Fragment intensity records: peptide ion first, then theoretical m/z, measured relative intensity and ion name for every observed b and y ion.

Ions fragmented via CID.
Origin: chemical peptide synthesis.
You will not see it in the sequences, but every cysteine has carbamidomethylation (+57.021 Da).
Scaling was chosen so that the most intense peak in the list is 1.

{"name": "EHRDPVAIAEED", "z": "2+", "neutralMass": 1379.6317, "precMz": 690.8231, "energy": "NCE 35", "mz": [263.087, 267.109, 392.130, 403.201, 423.210, 459.743, 463.167, 495.262, 538.237, 557.772, 559.783, 576.251, 624.304, 626.302, 635.290, 647.288, 734.358, 746.357, 805.395, 843.409, 918.479, 958.436, 989.516, 1114.537, 1118.559], "intensity": [0.140, 0.020, 0.070, 0.050, 0.040, 0.160, 0.370, 0.140, 0.190, 0.050, 0.560, 0.230, 0.970, 0.180, 0.020, 0.290, 0.260, 0.020, 0.280, 0.140, 1.000, 0.050, 0.250, 0.090, 0.120], "annotation": ["y2", "b2", "y3", "b7++", "b3", "b8++", "y4", "b9++", "b4", "y10++", "b10++", "y5", "b11++", "y11++", "b5", "y6", "b6", "y7", "b7", "y8", "b8", "y9", "b9", "y10", "b10"]}

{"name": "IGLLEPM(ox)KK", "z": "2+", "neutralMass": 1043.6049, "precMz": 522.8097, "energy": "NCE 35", "mz": [171.113, 260.152, 275.208, 284.197, 381.215, 397.281, 422.243, 437.757, 466.268, 648.339, 761.423, 770.412, 874.507, 898.507, 931.528], "intensity": [0.040, 0.020, 0.060, 0.330, 0.100, 0.080, 0.020, 0.680, 1.000, 0.440, 0.480, 0.040, 0.070, 0.070, 0.080], "annotation": ["b2", "y4++", "y2", "b3", "y6++", "b4", "y3", "y7++", "y8++", "y5", "y6", "b7", "y7", "b8", "y8"]}

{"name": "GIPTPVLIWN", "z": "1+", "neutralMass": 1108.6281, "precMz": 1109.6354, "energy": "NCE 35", "mz": [545.308, 565.334, 678.419, 741.429, 791.503, 939.530, 977.582], "intensity": [0.020, 0.070, 0.290, 0.350, 0.600, 1.000, 0.570], "annotation": ["y4", "b6", "b7", "y6", "b8", "y8", "b9"]}

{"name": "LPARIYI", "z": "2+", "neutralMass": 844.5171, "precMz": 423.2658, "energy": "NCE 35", "mz": [132.102, 211.144, 295.165, 357.719, 366.724, 408.249, 438.282, 551.366, 564.350, 635.388, 714.430, 732.440], "intensity": [0.030, 0.040, 0.050, 0.200, 1.000, 0.020, 0.020, 0.070, 0.010, 0.170, 0.150, 0.180], "annotation": ["y1", "b2", "y2", "b6++", "y6++", "y3", "b4", "b5", "y4", "y5", "b6", "y6"]}

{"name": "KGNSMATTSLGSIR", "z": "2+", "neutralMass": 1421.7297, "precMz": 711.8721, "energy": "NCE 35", "mz": [288.203, 300.167, 345.666, 375.235, 387.199, 396.189, 417.738, 432.257, 439.705, 453.256, 496.247, 518.239, 518.776, 524.758, 545.341, 562.292, 568.274, 589.276, 619.314, 624.816, 632.373, 647.825, 690.324, 733.420, 791.372, 834.468, 878.404, 905.505, 991.488, 1036.546, 1048.509, 1123.578, 1135.541, 1237.620, 1248.625, 1294.642], "intensity": [0.034, 0.034, 0.017, 0.068, 0.034, 0.034, 0.017, 0.220, 0.034, 0.051, 0.017, 0.102, 0.034, 0.034, 0.169, 0.034, 0.017, 0.153, 0.068, 0.051, 0.305, 0.237, 0.322, 0.407, 0.085, 0.763, 0.051, 1.000, 0.119, 0.339, 0.051, 0.237, 0.068, 0.153, 0.085, 0.475], "annotation": ["y2", "b3", "b7++", "y3", "b4", "b8++", "y8++", "y4", "b9++", "y9++", "b10++", "b5", "y10++", "b11++", "y5", "y11++", "b12++", "b6", "y12++", "b13++", "y6", "y13++", "b7", "y7", "b8", "y8", "b9", "y9", "b10", "y10", "b11", "y11", "b12", "y12", "b13", "y13"]}

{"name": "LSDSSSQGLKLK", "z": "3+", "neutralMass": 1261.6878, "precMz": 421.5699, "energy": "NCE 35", "mz": [201.123, 387.248, 388.292, 403.182, 430.764, 474.280, 531.793, 558.397, 575.309], "intensity": [0.110, 0.020, 0.010, 0.020, 0.030, 0.120, 1.000, 0.030, 0.830], "annotation": ["b2", "y7++", "y3", "b4", "y8++", "y9++", "y10++", "y5", "y11++"]}

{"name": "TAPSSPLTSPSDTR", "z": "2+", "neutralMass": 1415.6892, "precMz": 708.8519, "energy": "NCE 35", "mz": [276.167, 444.209, 575.278, 622.810, 662.310, 755.393, 763.358, 842.425, 973.495, 1060.527, 1141.537, 1244.612], "intensity": [0.030, 0.020, 0.040, 1.000, 0.040, 0.010, 0.020, 0.010, 0.140, 0.020, 0.020, 0.010], "annotation": ["y2", "b5", "y5", "y12++", "y6", "b8", "y7", "b9", "y9", "y10", "b12", "y12"]}

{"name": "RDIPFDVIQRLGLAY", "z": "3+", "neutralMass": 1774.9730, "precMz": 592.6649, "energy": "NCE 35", "mz": [182.081, 241.640, 253.118, 366.202, 410.737, 422.222, 423.224, 467.279, 478.764, 536.308, 542.793, 620.844, 677.385, 692.409, 705.896, 744.367, 762.438, 797.957, 820.468, 843.436, 933.552], "intensity": [0.050, 0.010, 0.080, 0.040, 0.020, 0.050, 0.060, 0.040, 0.090, 0.060, 0.030, 0.200, 0.170, 0.050, 0.170, 0.030, 0.380, 1.000, 0.090, 0.070, 0.020], "annotation": ["y1", "b4++", "y2", "y3", "y7++", "b7++", "y4", "y8++", "b8++", "y5", "b9++", "b10++", "b11++", "y6", "b12++", "b6", "b13++", "b14++", "y7", "b7", "y8"]}

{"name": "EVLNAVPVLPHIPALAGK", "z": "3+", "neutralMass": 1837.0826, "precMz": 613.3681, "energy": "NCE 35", "mz": [229.118, 342.202, 403.748, 452.274, 456.245, 508.816, 527.282, 556.345, 558.350, 585.338, 606.877, 626.351, 656.411, 669.429, 691.930, 748.951, 782.466, 805.493, 806.488, 817.985, 903.541, 1016.625, 1212.746], "intensity": [0.050, 0.020, 0.050, 0.090, 0.020, 0.650, 0.070, 0.090, 0.030, 0.100, 1.000, 0.030, 0.520, 0.020, 0.220, 0.370, 0.010, 0.450, 0.070, 0.020, 0.190, 0.020, 0.020], "annotation": ["b2", "b3", "y8++", "y9++", "b4", "y10++", "b5", "y6", "y11++", "b11++", "y12++", "b6", "y13++", "y7", "y14++", "y15++", "b15++", "y16++", "y8", "b16++", "y9", "y10", "y12"]}

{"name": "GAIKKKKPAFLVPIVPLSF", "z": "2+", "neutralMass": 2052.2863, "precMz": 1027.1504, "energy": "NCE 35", "mz": [463.255, 498.340, 562.324, 626.435, 641.424, 675.408, 689.950, 746.492, 754.530, 772.460, 796.027, 842.532, 844.553, 871.529, 901.095, 906.579, 922.620, 944.611, 963.121, 998.640, 1069.688, 1182.772, 1281.841, 1299.771, 1427.866, 1491.977, 1555.961, 1591.046, 1684.056], "intensity": [0.340, 0.040, 0.060, 0.050, 0.090, 0.030, 0.020, 0.110, 0.100, 0.340, 1.000, 0.020, 0.030, 0.050, 0.210, 0.020, 0.030, 0.200, 0.020, 0.020, 0.040, 0.100, 0.900, 0.090, 0.060, 0.100, 0.050, 0.430, 0.030], "annotation": ["y4", "b5", "y5", "b6", "b12++", "y6", "b13++", "b14++", "b7", "y7", "b15++", "y15++", "b16++", "y8", "b17++", "y16++", "b9", "b18++", "y17++", "y18++", "b10", "b11", "b12", "y12", "y13", "b14", "y14", "b15", "y15"]}